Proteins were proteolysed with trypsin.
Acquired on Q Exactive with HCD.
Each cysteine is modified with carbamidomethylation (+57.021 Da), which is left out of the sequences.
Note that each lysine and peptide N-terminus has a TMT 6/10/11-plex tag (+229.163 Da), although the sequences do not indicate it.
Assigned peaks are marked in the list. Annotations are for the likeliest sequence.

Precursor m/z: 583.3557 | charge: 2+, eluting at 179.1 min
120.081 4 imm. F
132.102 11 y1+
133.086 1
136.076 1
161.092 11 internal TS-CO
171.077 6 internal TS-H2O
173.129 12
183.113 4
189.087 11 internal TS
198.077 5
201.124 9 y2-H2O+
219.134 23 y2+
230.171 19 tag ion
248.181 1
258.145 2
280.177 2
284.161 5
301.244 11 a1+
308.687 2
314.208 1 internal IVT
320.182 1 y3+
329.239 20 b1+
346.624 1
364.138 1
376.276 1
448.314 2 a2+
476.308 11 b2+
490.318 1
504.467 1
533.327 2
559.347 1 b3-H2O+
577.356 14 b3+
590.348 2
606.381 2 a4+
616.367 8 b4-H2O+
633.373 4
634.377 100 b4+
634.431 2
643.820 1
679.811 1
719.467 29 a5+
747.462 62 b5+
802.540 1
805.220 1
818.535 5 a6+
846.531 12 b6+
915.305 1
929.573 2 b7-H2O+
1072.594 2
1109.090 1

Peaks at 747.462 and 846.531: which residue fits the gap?
The step is 99.069; valine (V) has residue mass 99.068 and matches it.

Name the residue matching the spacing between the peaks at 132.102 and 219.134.
Peak-to-peak difference 87.032; matches serine (S), residue mass 87.032.

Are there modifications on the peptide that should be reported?
No, none.

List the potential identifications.
- VFTGIVTSL | 99%

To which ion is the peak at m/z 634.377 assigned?
You are looking at b4+ at m/z 634.377, which corresponds to the first 4 residues (VFTG), charge 1+.